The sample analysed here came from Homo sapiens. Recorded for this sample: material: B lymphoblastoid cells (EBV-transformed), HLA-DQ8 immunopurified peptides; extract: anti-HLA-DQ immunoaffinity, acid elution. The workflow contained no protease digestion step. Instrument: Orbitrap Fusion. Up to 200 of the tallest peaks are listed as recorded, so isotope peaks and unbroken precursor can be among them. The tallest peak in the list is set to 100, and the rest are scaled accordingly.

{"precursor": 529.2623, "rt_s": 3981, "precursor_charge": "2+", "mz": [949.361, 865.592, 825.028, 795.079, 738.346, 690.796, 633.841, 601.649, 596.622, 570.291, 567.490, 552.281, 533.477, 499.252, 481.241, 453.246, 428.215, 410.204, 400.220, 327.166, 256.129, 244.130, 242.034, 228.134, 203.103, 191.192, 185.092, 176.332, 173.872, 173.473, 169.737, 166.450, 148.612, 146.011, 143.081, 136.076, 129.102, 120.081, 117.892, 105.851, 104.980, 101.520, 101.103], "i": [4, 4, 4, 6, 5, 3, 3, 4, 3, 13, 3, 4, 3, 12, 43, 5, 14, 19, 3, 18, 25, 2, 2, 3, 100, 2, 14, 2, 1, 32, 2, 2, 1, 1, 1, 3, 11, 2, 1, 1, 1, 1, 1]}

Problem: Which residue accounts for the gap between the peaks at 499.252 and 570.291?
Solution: The spacing comes out at 71.039. That corresponds to alanine (A), residue mass 71.037.

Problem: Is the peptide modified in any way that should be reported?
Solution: Yes. Reportable: acetylation on the N-terminus.

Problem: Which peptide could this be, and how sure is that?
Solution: (ac)-AAAATAAEGVPS 0.99

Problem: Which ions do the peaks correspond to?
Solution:
143.081  internal AA
185.092  b2
203.103  y2
228.134  a3
244.130  internal AAT
256.129  b3
327.166  b4
400.220  a5
410.204  b5-H2O
428.215  b5
481.241  b6-H2O
499.252  b6
552.281  b7-H2O
570.291  b7
738.346  b9-H2O

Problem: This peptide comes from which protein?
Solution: SH3KBP1-binding protein 1 (SHKBP1, Q8TBC3), residues 2 to 13.

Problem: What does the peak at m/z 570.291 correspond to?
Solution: The signal at m/z 570.291 is annotated b7: the first 7 residues (AAAATAA), charge 1+.

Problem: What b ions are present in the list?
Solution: b2, b3, b4, b5, b6 and b7.

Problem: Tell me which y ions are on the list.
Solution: y2.